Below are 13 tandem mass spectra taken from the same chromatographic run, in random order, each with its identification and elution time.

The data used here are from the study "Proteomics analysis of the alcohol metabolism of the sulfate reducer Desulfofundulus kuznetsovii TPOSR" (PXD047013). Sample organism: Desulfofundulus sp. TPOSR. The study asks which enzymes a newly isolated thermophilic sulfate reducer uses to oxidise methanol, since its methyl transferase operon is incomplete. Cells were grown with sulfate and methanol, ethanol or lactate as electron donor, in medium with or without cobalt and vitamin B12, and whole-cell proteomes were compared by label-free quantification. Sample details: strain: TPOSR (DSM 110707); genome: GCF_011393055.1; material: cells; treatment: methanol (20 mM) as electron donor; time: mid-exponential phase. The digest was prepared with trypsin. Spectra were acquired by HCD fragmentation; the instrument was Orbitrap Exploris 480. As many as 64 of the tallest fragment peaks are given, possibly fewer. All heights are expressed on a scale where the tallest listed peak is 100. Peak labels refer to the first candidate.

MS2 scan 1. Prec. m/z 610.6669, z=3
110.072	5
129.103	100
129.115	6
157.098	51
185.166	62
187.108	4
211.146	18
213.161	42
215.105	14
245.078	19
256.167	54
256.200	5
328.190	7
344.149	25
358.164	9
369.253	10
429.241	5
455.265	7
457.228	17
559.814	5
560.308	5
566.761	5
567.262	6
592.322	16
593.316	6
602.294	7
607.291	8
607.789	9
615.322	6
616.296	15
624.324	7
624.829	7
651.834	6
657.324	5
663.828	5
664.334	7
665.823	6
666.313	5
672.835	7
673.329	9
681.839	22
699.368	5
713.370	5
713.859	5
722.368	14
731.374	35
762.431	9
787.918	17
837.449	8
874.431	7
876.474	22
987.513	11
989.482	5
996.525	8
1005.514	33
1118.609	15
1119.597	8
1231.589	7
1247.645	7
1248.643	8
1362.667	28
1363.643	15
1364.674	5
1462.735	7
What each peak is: 455.265 y4 | 592.322 y5 +H | 762.431 y7 +GL | 876.474 y8 +N | 1005.514 y9 +E | 1118.609 y10 +I | 1247.645 y11 +E | 624.324 y11^2 | 1362.667 y12 +D | 681.839 y12^2 | 731.374 y13^2 +V | 787.918 y14^2 +L | 837.449 y15^2 +V | 157.098 b2 +GV | 256.167 b3 +V | 369.253 b4 +L | 213.161 y2-H2O | 987.513 y9-H2O | 615.322 y11-H2O^2 | 672.835 y12-H2O^2 | 673.329 y12-NH3^2 | 722.368 y13-H2O^2 | 129.103 a2 | 187.108 int. SV | 215.105 int. VD | 245.078 int. DE | 328.190 int. LVD | 344.149 int. VDE | 358.164 int. DEI | 457.228 int. LVDE | 110.072 imm H | 624.829 y11^2 13C | 1248.643 y11 13C
Leading candidate: GVVLVDEIENGLHHSVL [very strong]
RT (min): 43.2

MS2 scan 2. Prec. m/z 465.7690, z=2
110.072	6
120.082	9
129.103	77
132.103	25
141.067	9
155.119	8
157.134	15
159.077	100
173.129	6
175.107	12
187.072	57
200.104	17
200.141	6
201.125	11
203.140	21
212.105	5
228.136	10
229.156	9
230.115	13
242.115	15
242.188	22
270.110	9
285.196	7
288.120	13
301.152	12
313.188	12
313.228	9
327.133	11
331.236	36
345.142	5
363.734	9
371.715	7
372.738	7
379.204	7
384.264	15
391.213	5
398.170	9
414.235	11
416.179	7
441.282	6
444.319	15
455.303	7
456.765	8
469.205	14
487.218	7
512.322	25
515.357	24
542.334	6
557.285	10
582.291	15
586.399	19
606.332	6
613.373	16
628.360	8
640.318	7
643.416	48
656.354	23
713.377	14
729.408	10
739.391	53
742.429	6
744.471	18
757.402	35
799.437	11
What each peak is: 132.103 y1 +I | 203.140 y2 +A | 331.236 y3 +K | 444.319 y4 +L | 515.357 y5 +A | 586.399 y6 +A | 643.416 y7 +G | 744.471 y8 +T | 372.738 y8^2 | 187.072 b2 +DA | 288.120 b3 +T | 345.142 b4 +G | 416.179 b5 +A | 487.218 b6 +A | 799.437 b9 +LKA | 313.228 y3-H2O | 363.734 y8-H2O^2 | 270.110 b3-H2O | 327.133 b4-H2O | 398.170 b5-H2O | 469.205 b6-H2O | 582.291 b7-H2O | 391.213 b9-H2O^2 | 159.077 a2 | 456.765 p-H2O^2 | 200.104 int. GAA | 200.141 int. KA | 212.105 int. ATG-H2O | 230.115 int. ATG | 242.188 int. LK | 301.152 int. ATGA | 313.188 int. GAAL | 384.264 int. AALK
Leading candidate: DATGAALKAI [very strong]
RT (min): 23.7

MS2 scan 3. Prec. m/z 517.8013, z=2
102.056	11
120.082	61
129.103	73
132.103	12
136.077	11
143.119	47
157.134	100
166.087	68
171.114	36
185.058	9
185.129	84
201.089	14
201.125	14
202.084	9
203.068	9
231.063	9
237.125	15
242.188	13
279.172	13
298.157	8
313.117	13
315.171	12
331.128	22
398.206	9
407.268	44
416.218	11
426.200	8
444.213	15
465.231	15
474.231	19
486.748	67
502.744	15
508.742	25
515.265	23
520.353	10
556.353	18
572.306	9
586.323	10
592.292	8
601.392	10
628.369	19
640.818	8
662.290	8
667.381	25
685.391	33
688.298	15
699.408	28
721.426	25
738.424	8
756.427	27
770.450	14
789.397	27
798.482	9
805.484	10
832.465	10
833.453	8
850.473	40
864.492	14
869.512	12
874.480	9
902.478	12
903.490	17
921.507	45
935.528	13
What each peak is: 166.087 y1 +F | 279.172 y2 +L | 407.268 y3 +K | 520.353 y4 +I | 721.426 y6 +SN | 850.473 y7 +E | 921.507 y8 +A | 185.129 b2 +LA | 756.427 b7 | 869.512 b8 +L | 832.465 y7-H2O | 833.453 y7-NH3 | 903.490 y8-H2O | 738.424 b7-H2O | 157.134 a2 | 201.089 int. AE | 202.084 int. SN | 242.188 int. IK | 313.117 int. ESN-H2O | 331.128 int. ESN | 444.213 int. ESNI | 102.056 imm E | 120.082 imm F
Leading candidate: LAESNIKLF [very strong]
RT (min): 30.4

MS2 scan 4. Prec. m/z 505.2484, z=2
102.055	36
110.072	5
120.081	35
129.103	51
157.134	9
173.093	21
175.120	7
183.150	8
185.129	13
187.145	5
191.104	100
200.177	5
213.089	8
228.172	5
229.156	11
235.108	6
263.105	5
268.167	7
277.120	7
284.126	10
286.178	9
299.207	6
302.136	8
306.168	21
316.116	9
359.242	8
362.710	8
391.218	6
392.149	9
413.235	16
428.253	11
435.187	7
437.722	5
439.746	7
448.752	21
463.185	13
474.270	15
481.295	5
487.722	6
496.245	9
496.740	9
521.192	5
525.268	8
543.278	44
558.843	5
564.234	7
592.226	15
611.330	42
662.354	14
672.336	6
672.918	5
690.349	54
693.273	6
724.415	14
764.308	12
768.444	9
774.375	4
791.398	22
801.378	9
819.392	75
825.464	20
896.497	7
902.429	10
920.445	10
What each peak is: 191.104 y2 +TA | 228.172 b2 +KV | 299.207 b3 +A | 428.253 b4 +E | 543.278 b5 +D | 690.349 b6 +F | 819.392 b7 +E | 920.445 b8 +T | 173.093 y2-H2O | 302.136 y3-H2O | 564.234 y5-H2O | 693.273 y6-H2O | 764.308 y7-H2O | 525.268 b5-H2O | 672.336 b6-H2O | 801.378 b7-H2O | 902.429 b8-H2O | 200.177 a2 | 662.354 a6 | 791.398 a7 | 496.245 p-H2O^2 | 496.740 p-NH3^2 | 235.108 int. DF-CO | 263.105 int. DF | 277.120 int. FE | 316.116 int. AED | 392.149 int. EDF | 463.185 int. AEDF | 521.192 int. EDFE | 102.055 imm E | 120.081 imm F
Leading candidate: KVAEDFETA [very strong]
RT (min): 15.2

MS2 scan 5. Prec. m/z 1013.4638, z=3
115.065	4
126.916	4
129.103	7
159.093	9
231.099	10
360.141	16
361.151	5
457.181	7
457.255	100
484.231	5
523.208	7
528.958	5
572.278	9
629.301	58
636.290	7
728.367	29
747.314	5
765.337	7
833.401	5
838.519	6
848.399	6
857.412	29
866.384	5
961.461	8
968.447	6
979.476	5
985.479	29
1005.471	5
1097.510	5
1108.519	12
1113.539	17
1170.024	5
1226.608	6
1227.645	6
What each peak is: 457.255 y4 | 572.278 y5 +D | 629.301 y6 +G | 728.367 y7 +V | 857.412 y8 +E | 985.479 y9 +Q | 1113.539 y10 +Q | 1226.608 y11 +L | 231.099 b2 +TE | 360.141 b3 +E | 523.208 b4 +Y | 636.290 b5 +L | 765.337 b6 +E | 866.384 b7 +T | 979.476 b8 +L | 1108.519 b9 +E | 968.447 y9-NH3 | 484.231 y9-H2O^2 | 747.314 b6-H2O | 961.461 b8-H2O | 159.093 imm W
Leading candidate: TEEYLETLEWMEEELQQEVGDPNAR [very strong]
RT (min): 55.8

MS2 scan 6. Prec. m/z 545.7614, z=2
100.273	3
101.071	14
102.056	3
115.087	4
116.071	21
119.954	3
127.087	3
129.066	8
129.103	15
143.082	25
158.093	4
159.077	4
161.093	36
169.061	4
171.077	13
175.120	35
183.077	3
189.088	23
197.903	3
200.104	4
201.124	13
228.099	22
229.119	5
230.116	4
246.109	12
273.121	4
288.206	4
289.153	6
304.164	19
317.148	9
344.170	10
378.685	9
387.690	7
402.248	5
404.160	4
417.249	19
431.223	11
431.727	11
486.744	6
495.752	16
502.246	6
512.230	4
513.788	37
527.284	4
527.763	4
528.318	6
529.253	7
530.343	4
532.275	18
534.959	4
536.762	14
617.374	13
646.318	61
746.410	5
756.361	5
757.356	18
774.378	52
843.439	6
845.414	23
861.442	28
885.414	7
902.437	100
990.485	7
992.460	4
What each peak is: 175.120 y1 +R | 304.164 y2 +E | 417.249 y3 +L | 532.275 y4 +D | 646.318 y5 +N | 774.378 y6 +Q | 387.690 y6^2 | 845.414 y7 +A | 902.437 y8 +G | 502.246 y9^2 +T | 189.088 b2 +ST | 246.109 b3 +G | 317.148 b4 +A | 158.093 y1-NH3 | 756.361 y6-H2O | 757.356 y6-NH3 | 378.685 y6-H2O^2 | 885.414 y8-NH3 | 171.077 b2-H2O | 228.099 b3-H2O | 161.093 a2 | 289.153 a4 | 536.762 p-H2O^2 | 129.066 int. GA | 159.077 int. TG | 200.104 int. AQ | 201.124 int. DL-CO | 229.119 int. DL | 230.116 int. TGA | 101.071 imm Q | 102.056 imm E
Leading candidate: STGAQNDLER [very strong]
RT (min): 9.1

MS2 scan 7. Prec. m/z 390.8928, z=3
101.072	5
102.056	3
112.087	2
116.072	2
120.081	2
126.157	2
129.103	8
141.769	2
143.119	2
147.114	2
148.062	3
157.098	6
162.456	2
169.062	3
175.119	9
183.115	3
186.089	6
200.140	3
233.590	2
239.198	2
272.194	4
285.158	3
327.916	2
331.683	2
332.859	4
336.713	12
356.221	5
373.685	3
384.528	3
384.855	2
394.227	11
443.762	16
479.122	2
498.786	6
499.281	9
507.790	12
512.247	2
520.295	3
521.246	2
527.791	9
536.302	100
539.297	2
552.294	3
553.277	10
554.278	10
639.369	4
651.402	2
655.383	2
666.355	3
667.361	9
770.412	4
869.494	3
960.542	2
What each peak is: 175.119 y1 +R | 272.194 y4^2 +IVR | 336.713 y5^2 +E | 394.227 y6^2 +D | 443.762 y7^2 +V | 507.790 y8^2 +Q | 536.302 y9^2 +G | 157.098 b2 +VG | 285.158 b3 +Q | 498.786 b9^2 | 770.412 y6-NH3 | 869.494 y7-NH3 | 499.281 y8-NH3^2 | 527.791 y9-NH3^2 | 129.103 a2 | 186.089 int. GQ | 101.072 imm Q | 102.056 imm E | 112.087 imm R-NH3
Leading candidate: VGQVDEIVRR [very strong]
RT (min): 14.3

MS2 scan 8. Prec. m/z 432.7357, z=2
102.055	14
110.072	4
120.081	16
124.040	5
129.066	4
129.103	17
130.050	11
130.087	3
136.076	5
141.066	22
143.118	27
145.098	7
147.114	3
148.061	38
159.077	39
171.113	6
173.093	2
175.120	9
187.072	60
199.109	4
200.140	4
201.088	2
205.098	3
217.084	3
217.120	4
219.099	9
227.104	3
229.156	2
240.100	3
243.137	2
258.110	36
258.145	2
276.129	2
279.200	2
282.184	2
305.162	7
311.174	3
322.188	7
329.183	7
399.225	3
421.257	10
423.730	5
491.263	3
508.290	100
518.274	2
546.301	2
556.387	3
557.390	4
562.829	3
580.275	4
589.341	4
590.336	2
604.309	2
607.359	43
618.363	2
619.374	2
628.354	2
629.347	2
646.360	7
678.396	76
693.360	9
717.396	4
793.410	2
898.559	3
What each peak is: 175.120 y1 +R | 322.188 y2 +F | 421.257 y3 +V | 508.290 y4 +S | 607.359 y5 +V | 678.396 y6 +A | 187.072 b2 +GE | 258.110 b3 +A | 305.162 y2-NH3 | 491.263 y4-NH3 | 590.336 y5-NH3 | 240.100 b3-H2O | 159.077 a2 | 423.730 p-H2O^2 | 143.118 int. AV-CO | 171.113 int. AV | 173.093 int. EA-CO | 201.088 int. EA | 258.145 int. AVS | 102.055 imm E | 120.081 imm F
Leading candidate: GEAVSVFR [very strong]
RT (min): 18.8

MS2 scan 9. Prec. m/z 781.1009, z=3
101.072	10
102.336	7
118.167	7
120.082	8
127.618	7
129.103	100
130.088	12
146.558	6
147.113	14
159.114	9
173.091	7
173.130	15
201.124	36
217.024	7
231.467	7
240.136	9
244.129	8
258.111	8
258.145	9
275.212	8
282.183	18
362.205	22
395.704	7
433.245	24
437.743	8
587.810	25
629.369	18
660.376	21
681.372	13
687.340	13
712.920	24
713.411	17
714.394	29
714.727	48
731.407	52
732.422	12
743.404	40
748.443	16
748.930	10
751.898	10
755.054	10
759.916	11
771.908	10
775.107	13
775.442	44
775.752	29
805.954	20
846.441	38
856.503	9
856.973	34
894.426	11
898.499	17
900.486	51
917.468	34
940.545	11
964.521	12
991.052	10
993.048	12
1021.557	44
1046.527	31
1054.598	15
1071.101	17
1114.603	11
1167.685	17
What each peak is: 147.113 y1 +K | 362.205 y3 +SQ | 433.245 y4 +A | 660.376 y7 +GGI | 731.407 y8 +A | 846.441 y9 +N(deam) | 917.468 y10 +A | 1046.527 y11 +E | 587.810 y12^2 +K | 751.898 y16^2 | 856.973 y18^2 +PL | 900.486 y19^2 +S | 964.521 y20^2 +K | 993.048 y21^2 +G | 1021.557 y22^2 +G | 681.372 y22^3 | 1071.101 y23^2 +V | 1114.603 y24^2 +S | 743.404 y24^3 | 201.124 b2 +LS | 629.369 b7 | 940.545 b10 +PLT | 1054.598 b12 +GG | 1167.685 b13 +I | 712.920 b15^2 +KE | 748.443 b16^2 +A | 805.954 b17^2 +N(deam) | 898.499 b20^2 +AGG | 129.103 y1-H2O | 130.088 y1-NH3 | 258.145 y2-NH3 | 173.091 y3-NH3^2 | 713.411 y8-H2O | 714.394 y8-NH3 | 282.183 b3-H2O | 173.130 a2 | 775.107 p-H2O^3 | 775.442 p-NH3^3 | 244.129 int. SVG | 258.111 int. AN(deam)A | 101.072 imm Q
Leading candidate: LSVGGKSPLTGGIKEAN(deam)AGGIASQK [very strong]
RT (min): 20.7

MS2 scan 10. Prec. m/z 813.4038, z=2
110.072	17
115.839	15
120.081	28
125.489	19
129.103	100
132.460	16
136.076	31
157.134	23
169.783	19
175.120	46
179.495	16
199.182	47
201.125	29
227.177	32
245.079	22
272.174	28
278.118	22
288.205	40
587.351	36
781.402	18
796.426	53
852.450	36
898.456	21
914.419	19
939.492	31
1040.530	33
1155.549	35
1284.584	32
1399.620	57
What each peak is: 175.120 y1 +R | 288.205 y2 +I | 781.402 y6 | 852.450 y7 +A | 939.492 y8 +S | 1040.530 y9 +T | 1155.549 y10 +D | 1284.584 y11 +E | 1399.620 y12 +D | 227.177 b2 +LL | 199.182 a2 | 245.079 int. DE | 120.081 imm F
Leading candidate: LLDEDTSATNFMIR [very strong]
RT (min): 32.0

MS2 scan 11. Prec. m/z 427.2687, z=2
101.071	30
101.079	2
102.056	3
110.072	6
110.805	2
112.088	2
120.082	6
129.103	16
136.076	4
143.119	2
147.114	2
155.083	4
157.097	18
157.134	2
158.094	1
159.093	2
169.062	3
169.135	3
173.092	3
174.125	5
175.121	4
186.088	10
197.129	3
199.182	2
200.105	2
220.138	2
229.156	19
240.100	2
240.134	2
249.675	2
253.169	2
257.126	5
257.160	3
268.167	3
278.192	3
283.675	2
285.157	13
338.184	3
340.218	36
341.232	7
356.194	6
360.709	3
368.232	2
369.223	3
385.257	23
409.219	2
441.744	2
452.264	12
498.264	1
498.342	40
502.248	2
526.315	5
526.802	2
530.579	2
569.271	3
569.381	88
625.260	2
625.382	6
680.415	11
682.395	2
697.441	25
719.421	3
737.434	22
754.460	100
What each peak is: 229.156 y2 +PL | 385.257 y3 +R | 498.342 y4 +I | 249.675 y4^2 | 569.381 y5 +A | 697.441 y6 +Q | 754.460 y7 +G | 157.097 b2 +VG | 285.157 b3 +Q | 356.194 b4 +A | 625.382 b6 +IR | 368.232 y3-NH3 | 680.415 y6-NH3 | 737.434 y7-NH3 | 369.223 y7-NH3^2 | 338.184 b4-H2O | 129.103 a2 | 257.160 a3 | 158.094 int. GQ-CO | 186.088 int. GQ | 200.105 int. QA | 257.126 int. GQA | 341.232 int. AIR | 101.071 imm Q | 112.088 imm R-NH3
Leading candidate: VGQAIRPL [very strong]
RT (min): 17.3

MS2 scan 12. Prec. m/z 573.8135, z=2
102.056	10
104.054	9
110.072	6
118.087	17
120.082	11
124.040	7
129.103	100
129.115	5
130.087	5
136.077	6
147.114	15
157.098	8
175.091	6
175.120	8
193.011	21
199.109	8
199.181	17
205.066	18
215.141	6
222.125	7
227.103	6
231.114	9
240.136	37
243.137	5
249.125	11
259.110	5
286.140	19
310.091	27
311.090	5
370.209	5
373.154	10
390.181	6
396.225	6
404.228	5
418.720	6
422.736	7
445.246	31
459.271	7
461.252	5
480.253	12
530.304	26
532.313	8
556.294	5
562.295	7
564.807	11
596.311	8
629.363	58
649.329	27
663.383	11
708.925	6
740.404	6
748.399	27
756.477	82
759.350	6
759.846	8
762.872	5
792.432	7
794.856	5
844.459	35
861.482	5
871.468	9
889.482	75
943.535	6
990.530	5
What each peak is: 175.120 y1 +R | 404.228 y4 +GTA | 461.252 y5 +G | 562.295 y6 +T | 649.329 y7 +S | 748.399 y8 +V | 861.482 y9 +I | 990.530 y10 +E | 157.098 b2 +GV | 286.140 b3 +E | 844.459 y9-NH3 | 422.736 y9-NH3^2 | 129.103 a2 | 564.807 p-H2O^2 | 102.056 imm E | 129.115 imm R
Leading candidate: GVEIVSTGGTAR [very strong]
RT (min): 14.8

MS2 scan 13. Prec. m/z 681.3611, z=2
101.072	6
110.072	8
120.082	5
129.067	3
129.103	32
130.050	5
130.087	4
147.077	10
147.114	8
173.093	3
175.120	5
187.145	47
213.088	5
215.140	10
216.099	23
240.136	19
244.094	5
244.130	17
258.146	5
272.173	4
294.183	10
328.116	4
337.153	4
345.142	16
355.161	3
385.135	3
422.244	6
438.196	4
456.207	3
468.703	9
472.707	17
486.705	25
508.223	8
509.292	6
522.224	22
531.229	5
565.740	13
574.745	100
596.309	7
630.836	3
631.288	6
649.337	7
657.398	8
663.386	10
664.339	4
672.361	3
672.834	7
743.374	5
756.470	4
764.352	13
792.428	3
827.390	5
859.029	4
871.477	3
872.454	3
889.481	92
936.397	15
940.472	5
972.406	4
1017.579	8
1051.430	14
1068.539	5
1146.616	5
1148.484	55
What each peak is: 147.114 y1 +K | 294.183 y2 +F | 422.244 y3 +Q | 663.386 y6 +GAL | 792.428 y7 +E | 889.481 y8 +P | 1017.579 y9 +K | 509.292 y9^2 | 1146.616 y10 +E | 630.836 y11^2 +N | 216.099 b2 +TN | 345.142 b3 +E | 827.390 b8 | 940.472 b9 +L | 1068.539 b10 +Q | 129.103 y1-H2O | 130.087 y1-NH3 | 871.477 y8-H2O | 872.454 y8-NH3 | 328.116 b3-NH3 | 456.207 b4-NH3 | 672.361 p-H2O^2 | 355.161 int. PEGA | 596.309 int. PEGALQ | 101.072 imm Q | 120.082 imm F
Leading candidate: TNEKPEGALQFK [very strong]
RT (min): 15.3